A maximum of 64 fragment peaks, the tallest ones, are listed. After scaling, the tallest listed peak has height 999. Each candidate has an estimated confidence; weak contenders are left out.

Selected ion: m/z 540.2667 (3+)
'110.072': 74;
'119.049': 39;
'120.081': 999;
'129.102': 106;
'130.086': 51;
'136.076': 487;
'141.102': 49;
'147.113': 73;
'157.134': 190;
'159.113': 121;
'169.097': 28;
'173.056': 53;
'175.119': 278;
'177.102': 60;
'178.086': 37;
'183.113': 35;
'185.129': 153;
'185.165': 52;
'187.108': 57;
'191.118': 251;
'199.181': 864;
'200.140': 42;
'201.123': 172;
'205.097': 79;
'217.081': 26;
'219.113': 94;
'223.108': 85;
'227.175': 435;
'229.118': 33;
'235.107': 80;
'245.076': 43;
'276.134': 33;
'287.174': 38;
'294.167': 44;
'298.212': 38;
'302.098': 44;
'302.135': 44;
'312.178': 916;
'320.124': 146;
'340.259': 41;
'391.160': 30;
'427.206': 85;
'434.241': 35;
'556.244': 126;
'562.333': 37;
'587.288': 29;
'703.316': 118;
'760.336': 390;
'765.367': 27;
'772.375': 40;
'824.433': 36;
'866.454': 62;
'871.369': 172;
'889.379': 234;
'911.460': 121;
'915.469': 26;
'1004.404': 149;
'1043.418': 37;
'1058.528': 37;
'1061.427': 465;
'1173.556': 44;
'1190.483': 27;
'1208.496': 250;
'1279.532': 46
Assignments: 175.119 is y1; 312.178 is y2; 427.206 is y3; 556.244 is y4; 703.316 is y5; 760.336 is y6; 889.379 is y7; 1004.404 is y8; 1061.427 is y9; 1208.496 is y10; 1279.532 is y11; 227.175 is b2; 340.259 is b3; 294.167 is y2-H2O; 871.369 is y7-H2O; 1043.418 is y9-H2O; 1190.483 is y10-H2O; 199.181 is a2; 157.134 is int(LA-CO); 173.056 is int(GD); 177.102 is int(FG-CO); 185.129 is int(LA); 191.118 is int(AF-CO); 205.097 is int(FG); 217.081 is int(DE-CO); 219.113 is int(AF); 245.076 is int(DE); 276.134 is int(AFG); 298.212 is int(LLA); 302.098 is int(GDE); 320.124 is int(FGD); 391.160 is int(AFGD); 110.072 is imm(H); 120.081 is imm(F)
Peptide call: LLLAFGDEGFEDHR
Probability correct: 0.99
Formula: C73H107N19O23 | Theoretical neutral mass: 1617.7787 Da | Backbone bonds with an ion: 12 of 13 | Order not fixed by the main ion series: none

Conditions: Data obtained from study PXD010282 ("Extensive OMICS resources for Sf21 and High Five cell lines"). Species in the dataset: Spodoptera frugiperda and Trichoplusia ni. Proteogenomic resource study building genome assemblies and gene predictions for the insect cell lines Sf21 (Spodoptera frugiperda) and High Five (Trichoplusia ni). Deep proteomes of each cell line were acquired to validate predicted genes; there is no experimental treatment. Sample conditions: strain: Sf21; material: cells; extract: tryptic peptides, high pH reversed-phase prefractionated; method: MaxQuant Andromeda peak list, HCD FTMS. Cleavage enzyme: trypsin. The peak lists were processed by MaxQuant, which moves fragments of known charge to their 1+ m/z.